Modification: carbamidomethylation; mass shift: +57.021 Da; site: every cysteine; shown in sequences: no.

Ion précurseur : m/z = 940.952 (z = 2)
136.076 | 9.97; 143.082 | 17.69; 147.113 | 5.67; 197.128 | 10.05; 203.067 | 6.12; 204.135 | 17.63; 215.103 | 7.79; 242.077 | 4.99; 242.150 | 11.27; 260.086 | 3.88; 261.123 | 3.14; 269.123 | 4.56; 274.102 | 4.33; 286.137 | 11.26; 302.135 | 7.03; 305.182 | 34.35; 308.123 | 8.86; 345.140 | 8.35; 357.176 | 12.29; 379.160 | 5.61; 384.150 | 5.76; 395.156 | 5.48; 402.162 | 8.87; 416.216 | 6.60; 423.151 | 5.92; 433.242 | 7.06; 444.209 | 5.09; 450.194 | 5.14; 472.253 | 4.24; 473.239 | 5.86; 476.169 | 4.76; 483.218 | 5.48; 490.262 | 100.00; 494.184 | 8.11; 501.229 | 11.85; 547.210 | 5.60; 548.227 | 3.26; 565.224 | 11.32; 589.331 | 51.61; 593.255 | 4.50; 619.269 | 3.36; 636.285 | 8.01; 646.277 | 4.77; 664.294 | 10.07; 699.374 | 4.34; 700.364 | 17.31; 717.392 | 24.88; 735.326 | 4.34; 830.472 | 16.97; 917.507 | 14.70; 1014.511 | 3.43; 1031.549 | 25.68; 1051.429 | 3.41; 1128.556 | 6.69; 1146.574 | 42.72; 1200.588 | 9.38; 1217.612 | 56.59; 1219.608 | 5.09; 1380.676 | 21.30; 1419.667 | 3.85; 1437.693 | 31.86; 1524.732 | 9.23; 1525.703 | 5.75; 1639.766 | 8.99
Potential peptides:
1. AAVDSGYADNSLQVGQTGK (99%)
PTMs: none | Chemical formula: C78H125N23O31 | Calculated mass: 1879.8912 Da | Matched intensity: 83% | Bond coverage: 17 of 18
Peak identities: 147.113 -> y1 +K; 204.135 -> y2 +G; 305.182 -> y3 +T; 433.242 -> y4 +Q; 490.262 -> y5 +G; 589.331 -> y6 +V; 717.392 -> y7 +Q; 830.472 -> y8 +L; 917.507 -> y9 +S; 1031.549 -> y10 +N; 1146.574 -> y11 +D; 1217.612 -> y12 +A; 1380.676 -> y13 +Y; 1437.693 -> y14 +G; 1524.732 -> y15 +S; 1639.766 -> y16 +D; 143.082 -> b2 +AA; 242.150 -> b3 +V; 357.176 -> b4 +D; 444.209 -> b5 +S; 501.229 -> b6 +G; 664.294 -> b7 +Y; 735.326 -> b8 +A; 1051.429 -> b11 +DNS; 416.216 -> y4-NH3; 472.253 -> y5-H2O; 473.239 -> y5-NH3; 699.374 -> y7-H2O; 700.364 -> y7-NH3; 1128.556 -> y11-H2O; 1200.588 -> y12-NH3; 483.218 -> b6-H2O; 646.277 -> b7-H2O; 203.067 -> int. DS; 215.103 -> int. VD; 242.077 -> int. DSG-H2O; 260.086 -> int. DSG; 302.135 -> int. VDS; 308.123 -> int. SGY; 379.160 -> int. SGYA; 423.151 -> int. DSGY; 136.076 -> immonium Y

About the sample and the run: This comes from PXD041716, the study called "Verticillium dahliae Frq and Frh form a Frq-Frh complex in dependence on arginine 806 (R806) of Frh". Sample species: Verticillium dahliae JR2. The sample: strain: JR2; material: mycelium; medium: simulated xylem medium; time: 2 days; extract: GFP pull-down eluate. Enzyme: trypsin. Source instrument: Q Exactive HF. Fragment peaks have been charge-reduced to 1+ wherever their charge could be determined.